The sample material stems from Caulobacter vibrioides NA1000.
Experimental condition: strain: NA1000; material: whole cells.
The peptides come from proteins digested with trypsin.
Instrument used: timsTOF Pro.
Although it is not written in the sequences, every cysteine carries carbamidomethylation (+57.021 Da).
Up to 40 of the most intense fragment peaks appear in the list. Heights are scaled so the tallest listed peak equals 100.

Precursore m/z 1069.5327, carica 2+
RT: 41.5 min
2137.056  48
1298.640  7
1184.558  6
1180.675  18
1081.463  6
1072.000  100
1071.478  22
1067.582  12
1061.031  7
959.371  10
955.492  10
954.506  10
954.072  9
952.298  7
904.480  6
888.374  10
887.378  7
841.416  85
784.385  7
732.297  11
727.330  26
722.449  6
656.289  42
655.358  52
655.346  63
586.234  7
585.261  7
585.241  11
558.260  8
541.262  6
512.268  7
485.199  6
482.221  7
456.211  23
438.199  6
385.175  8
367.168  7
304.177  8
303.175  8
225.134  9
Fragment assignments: y2 at 303.175; b4-H2O at 367.168; b4 at 385.175; b5-H2O at 438.199; b5 at 456.211; y5-NH3 at 541.262; b6 at 585.261; y6 at 655.346; b7 at 656.289; b8 at 727.330; y7 at 784.385; y8 at 841.416; y9 at 954.506; p-NH3(2+) at 1061.031; y10 at 1067.582; b11 at 1071.478; y11 at 1180.675; b12 at 1184.558
Best hit: DPTAAEAACALLIGEPPSAQR
How sure: very high, 99%
Runners-up: -
Chemical formula: C90H148N26O32S | Theoretical neutral mass: 2137.0474 Da | Matched intensity: 51% | Measured neutral mass: 2137.051 Da